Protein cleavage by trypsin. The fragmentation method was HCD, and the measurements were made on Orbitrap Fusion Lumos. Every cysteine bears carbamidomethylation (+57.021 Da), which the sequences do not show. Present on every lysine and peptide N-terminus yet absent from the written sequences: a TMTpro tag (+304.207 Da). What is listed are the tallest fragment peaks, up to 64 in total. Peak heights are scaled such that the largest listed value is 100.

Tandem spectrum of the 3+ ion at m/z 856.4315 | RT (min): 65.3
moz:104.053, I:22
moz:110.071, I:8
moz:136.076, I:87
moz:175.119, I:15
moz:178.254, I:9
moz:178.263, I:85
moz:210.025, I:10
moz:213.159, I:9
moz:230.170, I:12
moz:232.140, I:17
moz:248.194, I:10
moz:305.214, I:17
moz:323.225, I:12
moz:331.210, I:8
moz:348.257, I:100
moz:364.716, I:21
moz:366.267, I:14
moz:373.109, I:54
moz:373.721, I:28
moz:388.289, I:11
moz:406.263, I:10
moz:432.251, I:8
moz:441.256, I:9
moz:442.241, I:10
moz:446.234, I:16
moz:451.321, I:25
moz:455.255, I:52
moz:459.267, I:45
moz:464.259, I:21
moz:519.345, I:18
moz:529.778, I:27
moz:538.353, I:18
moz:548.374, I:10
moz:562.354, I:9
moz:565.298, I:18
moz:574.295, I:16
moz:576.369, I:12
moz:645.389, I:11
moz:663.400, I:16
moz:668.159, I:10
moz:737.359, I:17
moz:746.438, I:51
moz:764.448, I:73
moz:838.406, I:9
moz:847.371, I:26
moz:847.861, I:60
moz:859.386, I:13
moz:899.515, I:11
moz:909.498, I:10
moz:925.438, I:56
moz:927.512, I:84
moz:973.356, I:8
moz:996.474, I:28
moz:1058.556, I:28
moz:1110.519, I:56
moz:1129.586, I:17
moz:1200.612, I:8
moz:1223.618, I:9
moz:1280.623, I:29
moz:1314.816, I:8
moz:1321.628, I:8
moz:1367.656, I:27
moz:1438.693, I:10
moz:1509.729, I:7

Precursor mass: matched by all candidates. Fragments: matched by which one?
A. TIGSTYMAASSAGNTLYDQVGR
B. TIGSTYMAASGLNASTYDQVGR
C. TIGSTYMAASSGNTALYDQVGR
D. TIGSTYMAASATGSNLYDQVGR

Candidate B. Matched fragment ions of the b and y series: 20 for A, 22 for B, 20 for C and 20 for D.

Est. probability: 0.99
Fragment ions: 136.076 (imm. Y), 927.512 (b6), 764.448 (b5), 1110.519 (y10), 925.438 (y8), 746.438 (b5-H2O), 459.267 (y4), 1280.623 (y12), 1058.556 (b7), 996.474 (y9), 1367.656 (y13), 104.053 (imm. M), 519.345 (b2), 1129.586 (b8), 232.140 (y2), 305.214 (tag ion), 737.359 (y6), 663.400 (b4), 574.295 (y5), 175.119 (y1), 576.369 (b3), 645.389 (b4-H2O), 899.515 (a6), 909.498 (b6-H2O), 406.263 (b1), 1438.693 (y14), 548.374 (a3), 442.241 (y4-NH3), 838.406 (y7), 441.256 (y4-H2O), 331.210 (y3), 1509.729 (y15)